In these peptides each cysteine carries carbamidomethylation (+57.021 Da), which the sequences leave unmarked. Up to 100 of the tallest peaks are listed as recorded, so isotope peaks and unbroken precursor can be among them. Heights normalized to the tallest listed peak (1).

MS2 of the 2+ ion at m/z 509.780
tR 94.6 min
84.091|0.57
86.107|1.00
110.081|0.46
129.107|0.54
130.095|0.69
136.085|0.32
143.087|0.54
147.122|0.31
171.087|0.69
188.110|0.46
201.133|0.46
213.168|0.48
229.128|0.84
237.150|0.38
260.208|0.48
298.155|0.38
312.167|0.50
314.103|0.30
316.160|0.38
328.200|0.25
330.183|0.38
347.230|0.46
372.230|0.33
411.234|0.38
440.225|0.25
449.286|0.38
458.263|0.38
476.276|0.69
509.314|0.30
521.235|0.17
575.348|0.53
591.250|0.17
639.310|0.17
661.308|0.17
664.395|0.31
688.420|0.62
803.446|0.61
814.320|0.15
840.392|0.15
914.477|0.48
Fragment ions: [(476.276, "y4"), (688.420, "y6"), (803.446, "y7"), (575.348, "y5"), (347.230, "y3"), (458.263, "y4-H2O"), (314.103, "b3-NH3")]
Possible identities:
1. NTDLVESLK - 99%
Mods: none
Formula: C43H75N11O17
Monoisotopic mass: 1017.5342 Da
Explained intensity: 21%
Bonds covered: 5 of 8
Residues whose order the peaks leave open: N1-T2, S7-K9

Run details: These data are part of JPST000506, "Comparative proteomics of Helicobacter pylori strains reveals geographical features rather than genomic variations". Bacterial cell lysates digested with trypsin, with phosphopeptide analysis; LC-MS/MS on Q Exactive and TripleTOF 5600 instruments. Sample conditions: organism: Helicobacter pylori. enzyme=trypsin.